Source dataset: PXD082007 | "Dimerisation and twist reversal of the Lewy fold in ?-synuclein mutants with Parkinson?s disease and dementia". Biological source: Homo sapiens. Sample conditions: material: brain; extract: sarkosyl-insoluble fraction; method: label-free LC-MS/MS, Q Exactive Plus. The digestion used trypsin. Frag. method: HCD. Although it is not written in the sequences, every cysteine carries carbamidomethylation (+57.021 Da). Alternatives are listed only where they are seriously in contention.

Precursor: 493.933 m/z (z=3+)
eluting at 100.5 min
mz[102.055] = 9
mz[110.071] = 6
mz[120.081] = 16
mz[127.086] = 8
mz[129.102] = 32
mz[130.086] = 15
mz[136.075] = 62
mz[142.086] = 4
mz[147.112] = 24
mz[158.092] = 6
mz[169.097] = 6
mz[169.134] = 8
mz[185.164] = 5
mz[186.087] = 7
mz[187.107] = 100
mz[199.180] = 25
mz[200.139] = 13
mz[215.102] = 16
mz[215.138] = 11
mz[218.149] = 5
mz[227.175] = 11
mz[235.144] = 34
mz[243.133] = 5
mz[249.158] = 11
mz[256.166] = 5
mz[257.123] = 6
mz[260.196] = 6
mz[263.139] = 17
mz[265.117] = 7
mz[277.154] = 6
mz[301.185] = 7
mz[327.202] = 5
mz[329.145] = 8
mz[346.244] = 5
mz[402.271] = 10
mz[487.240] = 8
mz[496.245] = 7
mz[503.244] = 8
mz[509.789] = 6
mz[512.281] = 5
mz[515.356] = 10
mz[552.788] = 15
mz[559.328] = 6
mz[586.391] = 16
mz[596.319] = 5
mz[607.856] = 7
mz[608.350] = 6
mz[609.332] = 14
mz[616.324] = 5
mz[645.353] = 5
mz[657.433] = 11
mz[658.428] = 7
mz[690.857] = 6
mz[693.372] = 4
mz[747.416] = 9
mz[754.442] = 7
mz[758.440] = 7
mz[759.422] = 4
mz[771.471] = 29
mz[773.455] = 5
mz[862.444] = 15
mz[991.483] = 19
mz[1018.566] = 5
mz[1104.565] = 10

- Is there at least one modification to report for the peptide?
  Yes, the peptide bears deamidation on N6.

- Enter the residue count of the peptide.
  13 residues in total.

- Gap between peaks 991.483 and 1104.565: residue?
  The spacing of 113.082 matches leucine or isoleucine (L/I), whose residue mass is 113.084.

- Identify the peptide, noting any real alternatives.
  VYLLEN(deam)GACIAKK, 85%; or VYLLEN(deam)GACLAKK, 15%

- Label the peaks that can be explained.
  102.055 immonium E, 129.102 y1-H2O, 130.086 y1-NH3, 136.075 immonium Y, 147.112 y1, 235.144 a2, 263.139 b2, 346.244 y3, 487.240 y9-H2O++, 496.245 y9++, 552.788 y10++, 609.332 y11++, 690.857 y12++, 747.416 y7, 862.444 y8, 991.483 y9, 1104.565 y10